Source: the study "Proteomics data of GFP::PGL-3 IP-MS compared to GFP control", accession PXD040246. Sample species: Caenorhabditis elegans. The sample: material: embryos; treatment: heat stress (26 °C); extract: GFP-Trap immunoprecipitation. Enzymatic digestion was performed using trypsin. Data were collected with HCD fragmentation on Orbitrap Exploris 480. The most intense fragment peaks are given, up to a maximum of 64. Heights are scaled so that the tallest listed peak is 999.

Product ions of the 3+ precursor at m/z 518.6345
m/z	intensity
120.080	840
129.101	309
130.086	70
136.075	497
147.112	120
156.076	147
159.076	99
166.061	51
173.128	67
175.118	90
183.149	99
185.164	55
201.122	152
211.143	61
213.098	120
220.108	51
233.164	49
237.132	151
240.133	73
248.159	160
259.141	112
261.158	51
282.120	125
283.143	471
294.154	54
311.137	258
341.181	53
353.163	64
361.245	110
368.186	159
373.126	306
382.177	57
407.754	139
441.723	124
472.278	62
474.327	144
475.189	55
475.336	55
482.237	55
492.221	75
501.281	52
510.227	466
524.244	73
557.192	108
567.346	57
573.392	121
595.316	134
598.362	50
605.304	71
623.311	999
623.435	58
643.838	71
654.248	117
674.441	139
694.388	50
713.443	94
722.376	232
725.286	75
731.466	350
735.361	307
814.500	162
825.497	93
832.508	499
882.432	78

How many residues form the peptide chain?
15 amino acid residues.

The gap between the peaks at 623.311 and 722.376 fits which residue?
Observed difference: 99.065. Matching residue: valine (V). Residue mass: 99.068.

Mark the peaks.
147.112 -> y1+, 248.159 -> y2+, 361.245 -> y3+, 474.327 -> y4+, 573.392 -> y5+, 674.441 -> y6+, 731.466 -> y7+, 832.508 -> y8+, 237.132 -> b2+, 294.154 -> b3+, 510.227 -> b5+, 623.311 -> b6+, 722.376 -> b7+, 129.101 -> y1-H2O+, 130.086 -> y1-NH3+, 713.443 -> y7-H2O+, 814.500 -> y8-H2O+, 407.754 -> y8-H2O++, 492.221 -> b5-H2O+, 605.304 -> b6-H2O+, 482.237 -> a5+, 595.316 -> a6+, 694.388 -> a7+, 159.076 -> int. TG, 173.128 -> int. VT-CO, 201.122 -> int. VT, 282.120 -> int. HGS

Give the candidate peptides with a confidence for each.
VHGSEIVTGTVLLTK
Assignment confidence: 99%

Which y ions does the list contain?
y1, y2, y3, y4, y5, y6, y7 and y8.

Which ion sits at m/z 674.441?
The peak at m/z 674.441 is assigned to y6+, which represents the last 6 residues (TVLLTK), charge 1+.

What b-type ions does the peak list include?
b2, b3, b5, b6 and b7.

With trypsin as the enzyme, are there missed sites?
No missed cleavages.